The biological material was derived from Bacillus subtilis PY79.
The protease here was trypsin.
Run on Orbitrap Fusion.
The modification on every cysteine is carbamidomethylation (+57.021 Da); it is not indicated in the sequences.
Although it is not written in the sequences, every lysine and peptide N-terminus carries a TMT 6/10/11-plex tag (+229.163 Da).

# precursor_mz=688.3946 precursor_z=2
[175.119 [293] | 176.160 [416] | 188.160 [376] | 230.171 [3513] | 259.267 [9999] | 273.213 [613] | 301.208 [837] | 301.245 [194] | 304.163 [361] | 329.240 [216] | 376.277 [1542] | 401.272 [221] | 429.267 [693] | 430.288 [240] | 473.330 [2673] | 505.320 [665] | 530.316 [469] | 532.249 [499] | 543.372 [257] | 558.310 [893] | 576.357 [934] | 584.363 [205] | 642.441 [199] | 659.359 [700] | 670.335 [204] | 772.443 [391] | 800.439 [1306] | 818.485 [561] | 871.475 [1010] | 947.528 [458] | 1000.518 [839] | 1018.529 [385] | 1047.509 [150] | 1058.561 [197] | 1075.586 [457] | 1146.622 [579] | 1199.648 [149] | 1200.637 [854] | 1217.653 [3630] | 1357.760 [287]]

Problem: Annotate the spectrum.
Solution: tag ion at 230.171, a_1 at 273.213, b_1 at 301.208, y_1 at 376.277, a_2 at 401.272, b_2 at 429.267, y_2 at 505.320, a_3 at 530.316, b_3 at 558.310, y_3 at 576.357, a_5 at 772.443, b_5 at 800.439, y_5 at 818.485, b_6 at 871.475, y_6 at 947.528, b_7 at 1000.518, y_7-NH3 at 1058.561, y_7 at 1075.586

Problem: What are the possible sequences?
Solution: AQEELAEK - firm

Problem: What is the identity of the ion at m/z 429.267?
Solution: For m/z 429.267, the assignment is b_2: the first 2 residues (AQ), charge 1+.

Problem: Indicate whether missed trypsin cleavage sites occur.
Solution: Missed cleavages: none.

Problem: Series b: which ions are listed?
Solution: b1, b2, b3, b5, b6 and b7.

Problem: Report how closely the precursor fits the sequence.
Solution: Using the theoretical m/z of 688.3953, one obtains an error of -1.0 ppm.